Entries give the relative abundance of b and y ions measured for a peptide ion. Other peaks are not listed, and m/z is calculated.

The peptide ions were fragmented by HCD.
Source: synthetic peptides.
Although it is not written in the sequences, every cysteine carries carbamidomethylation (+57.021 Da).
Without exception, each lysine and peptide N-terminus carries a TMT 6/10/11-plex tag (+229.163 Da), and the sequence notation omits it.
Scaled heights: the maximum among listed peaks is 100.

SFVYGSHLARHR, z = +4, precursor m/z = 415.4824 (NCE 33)
175.12	36	y1
263.82	3	y6^3
311.84	3	y8^3
312.18	9	y2
317.20	31	b1
326.70	3	y5^2
366.20	6	y9^3
395.23	9	y6^2
399.22	3	y10^3
438.75	12	y7^2
464.27	100	b2
467.26	94	y8^2
539.32	3	y4
548.79	86	y9^2
563.34	50	b3
598.33	3	y10^2

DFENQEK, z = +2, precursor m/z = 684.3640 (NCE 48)
345.20	100	b1
376.28	32	y1
492.27	22	b2
505.32	12	y2
621.31	29	b3
633.38	7	y3
735.35	19	b4
747.42	7	y4
863.41	6	b5
1023.53	3	y6

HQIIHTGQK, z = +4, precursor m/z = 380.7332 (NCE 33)
184.12	37	b1^2
248.15	25	b2^2
252.67	7	y2^2
286.84	16	b5^3
304.69	19	b3^2
361.23	5	b4^2
367.23	71	b1
376.28	100	y1
400.23	15	y5^2
429.76	13	b5^2
495.29	29	b2
504.33	22	y2
561.36	49	y3
608.37	24	b3
662.40	18	y4
721.46	29	b4

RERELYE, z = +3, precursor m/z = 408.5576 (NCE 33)
148.06	100	y1
193.64	14	b1^2
258.16	93	b2^2
311.12	33	y2
336.21	55	b3^2
400.73	45	b4^2
457.27	50	b5^2
538.81	31	b6^2